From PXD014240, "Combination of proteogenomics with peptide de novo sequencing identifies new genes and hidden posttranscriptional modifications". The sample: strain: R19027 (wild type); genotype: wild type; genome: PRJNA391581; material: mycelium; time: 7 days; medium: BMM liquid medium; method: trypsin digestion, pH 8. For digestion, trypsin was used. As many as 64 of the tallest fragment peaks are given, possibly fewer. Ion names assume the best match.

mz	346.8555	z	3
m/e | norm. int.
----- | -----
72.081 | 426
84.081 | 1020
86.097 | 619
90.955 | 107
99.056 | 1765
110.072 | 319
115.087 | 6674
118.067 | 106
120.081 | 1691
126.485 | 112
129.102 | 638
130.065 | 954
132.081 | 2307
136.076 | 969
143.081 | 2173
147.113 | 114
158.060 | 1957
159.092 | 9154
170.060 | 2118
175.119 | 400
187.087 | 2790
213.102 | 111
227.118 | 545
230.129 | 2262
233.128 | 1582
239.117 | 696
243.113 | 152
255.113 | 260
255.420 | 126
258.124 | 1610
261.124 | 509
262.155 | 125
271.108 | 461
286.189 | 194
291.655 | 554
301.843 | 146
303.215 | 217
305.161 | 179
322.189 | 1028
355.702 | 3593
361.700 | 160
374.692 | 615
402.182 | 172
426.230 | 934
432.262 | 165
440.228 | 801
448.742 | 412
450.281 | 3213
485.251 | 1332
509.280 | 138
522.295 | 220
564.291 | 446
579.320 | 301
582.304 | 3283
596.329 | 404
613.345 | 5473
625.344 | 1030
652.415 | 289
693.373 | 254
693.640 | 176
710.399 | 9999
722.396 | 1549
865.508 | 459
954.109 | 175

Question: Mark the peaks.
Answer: y1 at 147.113, y2 at 303.215, y3 at 450.281, y4 at 613.345, y5 at 710.399, y5^2 at 355.702, y6^2 at 448.742, b2 at 143.081, y1-H2O at 129.102, y2-NH3 at 286.189, y5-NH3 at 693.373, y6-NH3^2 at 440.228, a2 at 115.087, int. AW-CO at 230.129, int. PY-CO at 233.128, int. AW at 258.124, int. PY at 261.124, int. PYFR at 564.291, imm. K-NH3 at 84.081, imm. F at 120.081, imm. Y at 136.076, imm. W at 159.092

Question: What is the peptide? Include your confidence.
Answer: AAWPYFRK - almost certain

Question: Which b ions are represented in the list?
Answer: b2.

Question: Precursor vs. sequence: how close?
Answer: Calculation gives m/z 346.8555, hence an error of 0.0 ppm.